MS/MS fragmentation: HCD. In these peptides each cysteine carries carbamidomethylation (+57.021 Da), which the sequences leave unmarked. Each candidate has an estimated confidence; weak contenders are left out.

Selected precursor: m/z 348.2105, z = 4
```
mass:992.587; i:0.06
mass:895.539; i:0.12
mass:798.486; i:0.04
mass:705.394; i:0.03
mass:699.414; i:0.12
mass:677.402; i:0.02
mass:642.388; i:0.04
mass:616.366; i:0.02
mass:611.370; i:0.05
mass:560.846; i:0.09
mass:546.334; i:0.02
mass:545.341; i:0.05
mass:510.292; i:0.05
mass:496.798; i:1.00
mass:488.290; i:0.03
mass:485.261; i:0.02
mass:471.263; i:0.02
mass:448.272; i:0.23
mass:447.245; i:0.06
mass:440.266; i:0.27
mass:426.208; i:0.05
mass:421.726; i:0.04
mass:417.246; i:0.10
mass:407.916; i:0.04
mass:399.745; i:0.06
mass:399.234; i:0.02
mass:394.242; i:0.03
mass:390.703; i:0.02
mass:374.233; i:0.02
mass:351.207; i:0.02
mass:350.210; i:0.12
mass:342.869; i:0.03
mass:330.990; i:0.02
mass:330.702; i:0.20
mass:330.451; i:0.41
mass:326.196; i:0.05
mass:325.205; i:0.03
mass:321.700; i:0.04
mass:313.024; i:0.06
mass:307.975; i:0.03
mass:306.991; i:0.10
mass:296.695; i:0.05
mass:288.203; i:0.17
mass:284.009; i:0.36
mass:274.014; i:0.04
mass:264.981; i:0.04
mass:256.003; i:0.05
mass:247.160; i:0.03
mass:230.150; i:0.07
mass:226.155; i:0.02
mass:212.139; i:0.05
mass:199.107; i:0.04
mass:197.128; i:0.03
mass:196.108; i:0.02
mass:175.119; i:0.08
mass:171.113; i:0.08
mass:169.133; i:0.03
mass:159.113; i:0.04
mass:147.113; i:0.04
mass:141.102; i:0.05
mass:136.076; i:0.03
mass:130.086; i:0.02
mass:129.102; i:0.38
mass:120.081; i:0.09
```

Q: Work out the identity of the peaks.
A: y4+ 417.246; y5+ +K 545.341; y6+ +P 642.388; y6++ 321.700; y7+ +G 699.414; y7++ 350.210; y8+ +V 798.486; y8++ 399.745; y9+ +P 895.539; y9++ 448.272; y10+ +P 992.587; y10++ 496.798; y11++ +K 560.846; y11+++ 374.233; y12++ +T 611.370; y12+++ 407.916; y13+++ +P 440.266; y13++++ 330.451; b10+++ 325.205; y4-H2O+ 399.234; y10-NH3++ 488.290; a2+ 141.102; int. PPVG 351.207; y13++++ isotope 330.702

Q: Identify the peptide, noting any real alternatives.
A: APTKPPVGPKTSPL (90%)